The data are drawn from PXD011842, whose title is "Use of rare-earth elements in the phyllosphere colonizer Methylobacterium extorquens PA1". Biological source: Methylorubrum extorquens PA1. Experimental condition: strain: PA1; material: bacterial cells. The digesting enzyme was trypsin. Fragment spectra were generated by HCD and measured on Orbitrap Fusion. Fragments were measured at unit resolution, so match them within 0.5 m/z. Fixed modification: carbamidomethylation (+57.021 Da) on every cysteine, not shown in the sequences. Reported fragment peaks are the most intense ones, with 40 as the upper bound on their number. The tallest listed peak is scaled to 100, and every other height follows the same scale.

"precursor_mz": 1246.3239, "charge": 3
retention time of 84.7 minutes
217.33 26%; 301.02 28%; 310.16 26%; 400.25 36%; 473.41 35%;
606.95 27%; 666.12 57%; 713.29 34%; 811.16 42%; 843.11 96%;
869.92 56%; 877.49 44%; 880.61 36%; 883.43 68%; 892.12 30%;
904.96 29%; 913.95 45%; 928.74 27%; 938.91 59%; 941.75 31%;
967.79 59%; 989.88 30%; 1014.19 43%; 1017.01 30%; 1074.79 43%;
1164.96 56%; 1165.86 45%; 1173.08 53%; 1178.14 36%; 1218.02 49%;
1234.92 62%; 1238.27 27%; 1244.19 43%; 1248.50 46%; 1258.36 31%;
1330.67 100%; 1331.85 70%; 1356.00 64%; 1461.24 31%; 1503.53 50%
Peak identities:
1330.67  y12
666.12  y12^2
843.11  y15^2 +PEK
928.74  y17^2 +GN
1173.08  y21^2
892.12  y24^3 +ITD
400.25  b4
880.61  b9
811.16  b16^2
941.75  b18^2 +NF
1461.24  b28^2
1017.01  b29^3 +Q
301.02  a3
1331.85  y12+i
Putative peptide: NITAVGARPLAITDNLNFGNPEKPEVMGQLVGCLK (0.90)
Modified residues: only the fixed ones | Chemical formula: C163H270N46O50S2 | Calculated mass: 3735.9440 Da | Share of listed intensity explained: 37% | Backbone bonds with an ion: 10 of 34 | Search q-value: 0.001 | Organism: Methylorubrum extorquens | Order taken from the database: N1-A4, V5-P9, L10-A11, I12-D14, N15-L16, N17-F18, G19-N20, P21-K23, P24-G28, L30-K35